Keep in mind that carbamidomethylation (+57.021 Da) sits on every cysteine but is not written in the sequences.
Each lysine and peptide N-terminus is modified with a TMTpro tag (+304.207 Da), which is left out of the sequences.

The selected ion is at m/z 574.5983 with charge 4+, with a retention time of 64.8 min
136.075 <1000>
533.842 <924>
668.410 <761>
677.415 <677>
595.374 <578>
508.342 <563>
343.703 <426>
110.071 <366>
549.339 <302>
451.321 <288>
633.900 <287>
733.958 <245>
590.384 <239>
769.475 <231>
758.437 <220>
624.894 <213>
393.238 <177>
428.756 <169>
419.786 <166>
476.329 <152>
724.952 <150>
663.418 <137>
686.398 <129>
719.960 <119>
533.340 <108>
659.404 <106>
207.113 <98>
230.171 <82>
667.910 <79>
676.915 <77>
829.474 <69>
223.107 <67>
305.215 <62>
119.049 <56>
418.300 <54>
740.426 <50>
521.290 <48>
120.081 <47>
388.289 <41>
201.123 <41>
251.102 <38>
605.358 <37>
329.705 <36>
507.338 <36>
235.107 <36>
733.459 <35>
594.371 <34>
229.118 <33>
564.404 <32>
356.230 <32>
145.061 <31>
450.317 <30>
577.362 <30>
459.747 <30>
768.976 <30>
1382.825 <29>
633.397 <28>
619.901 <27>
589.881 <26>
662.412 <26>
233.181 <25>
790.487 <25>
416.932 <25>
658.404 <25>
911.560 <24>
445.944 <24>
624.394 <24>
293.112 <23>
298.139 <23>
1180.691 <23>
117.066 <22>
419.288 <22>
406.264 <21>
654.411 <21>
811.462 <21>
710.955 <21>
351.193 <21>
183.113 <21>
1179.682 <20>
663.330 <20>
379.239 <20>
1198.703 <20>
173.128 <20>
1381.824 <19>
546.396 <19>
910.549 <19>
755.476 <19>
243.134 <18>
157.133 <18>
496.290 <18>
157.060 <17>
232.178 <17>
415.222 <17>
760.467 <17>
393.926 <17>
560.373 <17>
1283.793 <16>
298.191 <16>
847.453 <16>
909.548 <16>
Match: TKLDLSSLAYSGK
P(correct): 99%
Precursor mass error: -1.1 ppm | Intensity explained: 67% | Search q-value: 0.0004 | Residues whose order the peaks leave open: none
Peak identities:
* 451.32 = y1 +K
* 508.34 = y2 +G
* 595.37 = y3 +S
* 298.19 = y3^2
* 758.44 = y4 +Y
* 829.47 = y5 +A
* 406.26 = b1 +T
* 419.79 = b2^2 +K
* 476.33 = b3^2 +L
* 533.84 = b4^2 +D
* 590.38 = b5^2 +L
* 633.90 = b6^2 +S
* 677.42 = b7^2 +S
* 733.96 = b8^2 +L
* 769.48 = b9^2 +A
* 577.36 = y3-H2O
* 740.43 = y4-H2O
* 811.46 = y5-H2O
* 624.89 = b6-H2O^2
* 668.41 = b7-H2O^2
* 724.95 = b8-H2O^2
* 760.47 = b9-H2O^2
* 117.07 = SG-CO internal
* 145.06 = SG internal
* 173.13 = LS-CO internal
* 183.11 = LS-H2O internal
* 201.12 = LS internal
* 207.11 = AY-CO internal
* 223.11 = YS-CO internal
* 229.12 = LD internal
* 235.11 = AY internal
* 251.10 = YS internal
* 546.40 = KL internal
* 136.08 = imm(Y)
* 305.22 = whole tag

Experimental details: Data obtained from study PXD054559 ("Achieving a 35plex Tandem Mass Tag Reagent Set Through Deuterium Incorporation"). Sample origin: Homo sapiens. Proteins were digested with trypsin. Peptides were fragmented with HCD.